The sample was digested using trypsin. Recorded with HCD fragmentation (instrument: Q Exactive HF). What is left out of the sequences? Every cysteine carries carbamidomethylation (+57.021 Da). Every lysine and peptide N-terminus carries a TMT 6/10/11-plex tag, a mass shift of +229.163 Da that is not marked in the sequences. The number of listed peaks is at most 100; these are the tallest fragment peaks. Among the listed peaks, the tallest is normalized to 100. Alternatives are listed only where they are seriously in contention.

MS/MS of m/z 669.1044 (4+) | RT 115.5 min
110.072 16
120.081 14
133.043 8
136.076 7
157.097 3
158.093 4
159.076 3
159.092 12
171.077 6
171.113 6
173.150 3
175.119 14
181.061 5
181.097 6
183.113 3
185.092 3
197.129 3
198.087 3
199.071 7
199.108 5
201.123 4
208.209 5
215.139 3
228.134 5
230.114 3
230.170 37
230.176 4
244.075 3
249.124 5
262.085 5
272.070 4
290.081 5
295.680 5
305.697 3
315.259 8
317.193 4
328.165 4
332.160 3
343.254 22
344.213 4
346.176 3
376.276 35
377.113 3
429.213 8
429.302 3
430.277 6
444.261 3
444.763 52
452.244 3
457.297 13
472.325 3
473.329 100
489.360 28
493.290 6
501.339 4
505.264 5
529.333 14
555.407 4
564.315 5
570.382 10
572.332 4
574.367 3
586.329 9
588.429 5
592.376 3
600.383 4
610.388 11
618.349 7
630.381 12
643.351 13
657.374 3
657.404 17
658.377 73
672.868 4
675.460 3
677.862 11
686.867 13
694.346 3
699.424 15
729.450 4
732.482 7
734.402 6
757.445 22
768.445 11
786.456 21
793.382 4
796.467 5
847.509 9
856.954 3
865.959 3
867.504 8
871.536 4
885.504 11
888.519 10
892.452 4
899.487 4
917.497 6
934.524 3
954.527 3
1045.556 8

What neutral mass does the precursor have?
It is 2672.388 Da, since (m/z − 1.00728) × 4 gives that value.

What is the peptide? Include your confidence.
#1 LWEVQCESPTFTVAWHPK, probability 0.99

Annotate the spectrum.
ion	m/z
imm H	110.072
imm F	120.081
imm C(cam)	133.043
imm W	159.092
tag ion	230.170
y3++	305.697
a1	315.259
int. PTF-H2O	328.165
b1	343.254
int. PTF	346.176
y1	376.276
int. CES	377.113
y2	473.329
a2	501.339
b2	529.333
y3-H2O	592.376
y3	610.388
a3	630.381
b3	658.377
a4	729.450
b4	757.445
y4	796.467
y5	867.504
b5	885.504